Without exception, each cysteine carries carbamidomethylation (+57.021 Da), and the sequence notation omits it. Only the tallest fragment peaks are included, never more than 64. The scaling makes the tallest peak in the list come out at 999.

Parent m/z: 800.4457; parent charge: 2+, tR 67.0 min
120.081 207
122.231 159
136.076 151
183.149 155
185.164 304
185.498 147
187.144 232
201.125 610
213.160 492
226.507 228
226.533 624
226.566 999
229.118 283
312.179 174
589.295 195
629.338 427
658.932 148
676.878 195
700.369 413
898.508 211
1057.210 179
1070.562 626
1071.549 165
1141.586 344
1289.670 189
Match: VLVFAGDVVAPAQSAR
ID confidence: fairly high, 90%
Mods: none
Elemental formula: C72H118N20O21
Bonds covered: 6 of 15
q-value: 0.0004
Source protein: FAD-binding domain-containing protein (FOMPIDRAFT_1159493, S8ED85)
Residues: 474-489
Measured neutral mass: 1598.877 Da
Stretches of unproven order: V1-L2, V3-F4, G6-D7, P11-R16
Assignments: 629.338 y6, 700.369 y7 +A, 898.508 y9 +VV, 1070.562 y11 +GD, 1141.586 y12 +A, 213.160 b2 +VL, 185.164 a2, 120.081 immonium F

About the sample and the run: This sample is of Fomitopsis pinicola origin. Digestion protease: trypsin. MS used: Orbitrap Exploris 480.